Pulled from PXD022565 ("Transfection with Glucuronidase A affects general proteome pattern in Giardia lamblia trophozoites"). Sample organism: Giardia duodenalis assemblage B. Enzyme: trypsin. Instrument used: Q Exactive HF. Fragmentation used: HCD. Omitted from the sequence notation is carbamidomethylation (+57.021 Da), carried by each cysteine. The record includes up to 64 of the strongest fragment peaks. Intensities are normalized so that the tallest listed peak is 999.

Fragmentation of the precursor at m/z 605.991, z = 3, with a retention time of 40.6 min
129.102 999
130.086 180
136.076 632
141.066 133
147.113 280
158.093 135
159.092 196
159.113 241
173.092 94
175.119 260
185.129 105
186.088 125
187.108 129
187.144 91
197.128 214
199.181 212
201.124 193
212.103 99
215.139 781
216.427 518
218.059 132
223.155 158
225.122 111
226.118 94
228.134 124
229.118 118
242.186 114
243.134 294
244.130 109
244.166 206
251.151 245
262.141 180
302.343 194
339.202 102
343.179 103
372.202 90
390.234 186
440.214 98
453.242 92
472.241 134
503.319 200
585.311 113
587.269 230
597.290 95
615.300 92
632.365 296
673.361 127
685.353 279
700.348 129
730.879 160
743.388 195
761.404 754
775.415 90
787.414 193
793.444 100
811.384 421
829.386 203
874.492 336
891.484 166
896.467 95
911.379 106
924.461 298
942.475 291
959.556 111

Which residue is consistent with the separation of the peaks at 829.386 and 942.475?
Gap: 113.089 | Match: leucine or isoleucine (L/I) | Residue mass: 113.084

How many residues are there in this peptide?
Its length is 15 residues.

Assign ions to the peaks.
y1 +K 147.113; y2 +D 262.141; y3 +K 390.234; y4 +L 503.319; y5 +E 632.365; y6 +E 761.404; y7 +I 874.492; y11 2+ 673.361; y12 2+ +D 730.879; y13 2+ +L 787.414; b2 +EL 243.134; b7 829.386; b8 +I 942.475; y1-H2O 129.102; y1-NH3 130.086; y2-H2O 244.130; y3-NH3 2+ 187.108; y6-H2O 743.388; y6-H2O 2+ 372.202; b2-H2O 225.122; b4-H2O 453.242; b7-H2O 811.384; b8-H2O 924.461; a2 215.139; int LD-CO 201.124; int LD 229.118; int LK 242.186; int LDKD 472.241

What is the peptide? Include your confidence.
ELLDKDDIIEELKDK, 99%

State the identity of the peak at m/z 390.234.
The peak at m/z 390.234 is the ion y3, which here means the last 3 residues (KDK), charge 1+.